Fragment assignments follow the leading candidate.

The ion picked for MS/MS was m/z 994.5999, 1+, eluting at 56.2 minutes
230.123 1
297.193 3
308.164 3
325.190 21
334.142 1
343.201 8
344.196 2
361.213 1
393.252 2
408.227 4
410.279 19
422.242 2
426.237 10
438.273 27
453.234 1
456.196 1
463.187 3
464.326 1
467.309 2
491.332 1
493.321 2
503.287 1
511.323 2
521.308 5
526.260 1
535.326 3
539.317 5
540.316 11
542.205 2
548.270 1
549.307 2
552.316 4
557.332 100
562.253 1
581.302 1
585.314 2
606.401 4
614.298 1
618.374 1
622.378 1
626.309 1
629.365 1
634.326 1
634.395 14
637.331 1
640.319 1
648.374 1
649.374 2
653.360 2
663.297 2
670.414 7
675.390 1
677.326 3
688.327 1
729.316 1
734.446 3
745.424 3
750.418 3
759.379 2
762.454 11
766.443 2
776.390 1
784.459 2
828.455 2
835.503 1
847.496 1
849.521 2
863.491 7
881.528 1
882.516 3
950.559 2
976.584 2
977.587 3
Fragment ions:
  361.213 y3 +QTI
  557.332 y5 +PV
  670.414 y6 +I
  784.459 y7 +N
  325.190 b3 +LPN
  438.273 b4 +I
  535.326 b5 +P
  634.395 b6 +V
  762.454 b7 +Q
  343.201 y3-H2O
  539.317 y5-H2O
  766.443 y7-H2O
  745.424 b7-NH3
  297.193 a3
  410.279 a4
  606.401 a6
  976.584 precursor-H2O
  422.242 internal PNIP
  426.237 internal PVQT
  521.308 internal PNIPV
  649.374 internal PNIPVQ
Best match: LPNIPVQTI [99%]
Chemical formula: C46H79N11O13
Calculated mass: 993.5859 Da
Share of listed intensity explained: 71%
Bond coverage: 6 of 8
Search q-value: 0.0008
Protein match: Transferrin receptor protein 1 (TFRC, P02786)
Protein positions: 329-337
Protein's organism: Homo sapiens
Precursor neutral mass: 993.593 Da

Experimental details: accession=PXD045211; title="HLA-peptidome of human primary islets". Sample from Homo sapiens. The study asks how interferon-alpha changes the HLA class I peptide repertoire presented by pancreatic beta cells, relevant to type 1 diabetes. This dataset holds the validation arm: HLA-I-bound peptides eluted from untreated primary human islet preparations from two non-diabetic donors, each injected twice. The sample: material: pancreatic islets; clinical group: non-diabetic donor; treatment: none (untreated); extract: HLA class I-bound peptides (W6/32 immunoprecipitation). Proteolytic digestion was not part of the sample preparation. Source instrument: timsTOF SCP.